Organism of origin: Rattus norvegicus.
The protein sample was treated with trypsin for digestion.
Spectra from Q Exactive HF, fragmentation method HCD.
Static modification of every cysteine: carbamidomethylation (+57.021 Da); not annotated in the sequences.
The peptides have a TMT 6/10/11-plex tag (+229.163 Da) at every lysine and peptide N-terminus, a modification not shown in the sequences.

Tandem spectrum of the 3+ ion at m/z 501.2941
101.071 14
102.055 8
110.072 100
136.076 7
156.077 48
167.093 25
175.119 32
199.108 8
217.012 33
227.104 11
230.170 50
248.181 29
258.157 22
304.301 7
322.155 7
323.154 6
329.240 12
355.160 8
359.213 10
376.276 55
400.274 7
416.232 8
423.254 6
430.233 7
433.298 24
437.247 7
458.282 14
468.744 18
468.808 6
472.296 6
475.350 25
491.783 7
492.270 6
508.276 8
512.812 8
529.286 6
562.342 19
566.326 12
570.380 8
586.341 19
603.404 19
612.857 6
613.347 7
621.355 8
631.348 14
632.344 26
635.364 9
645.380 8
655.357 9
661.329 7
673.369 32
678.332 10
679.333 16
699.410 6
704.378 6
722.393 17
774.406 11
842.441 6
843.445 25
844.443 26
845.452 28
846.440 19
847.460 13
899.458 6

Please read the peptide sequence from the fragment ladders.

Precursor record: m/z 501.2941 | charge 3+ | neutral mass 1500.860 Da.

y-ion series, C-terminus onward, starting at 19.018 (water plus a proton):
y1 376.276: +357.258 = K(+229.16)
y2 475.350: +99.074 = V
y3 603.404: +128.054 = Q
Delta mass, final y ion to intact peptide (MH+): 898.46 = a gap that this step does not resolve

With a proton (1.007) as the starting point, the b ladder from the N-terminus reads:
b1 359.213: +358.206 = E with the terminal +229.16
b2 458.282: +99.069 = V
b3 586.341: +128.059 = Q
b4 673.369: +87.028 = S

The complement of y 603.404 lies 226.10 from b 673.369: a gap (could be E + P, in either order)

Sequence with mass gaps: EVQS{226.10}QVK.

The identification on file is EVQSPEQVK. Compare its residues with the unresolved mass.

- PE: calculated 226.095, observed 226.10
The peptide's calculated mass is 1500.855 Da.

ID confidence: almost certain, 99%
Annotation:
Imm-Q	101.071
Imm-E	102.055
whole tag	230.170
b1	359.213
y1	376.276
b2	458.282
y2	475.350
b3	586.341
y3	603.404
a4	645.380
b4-H2O	655.357
b4	673.369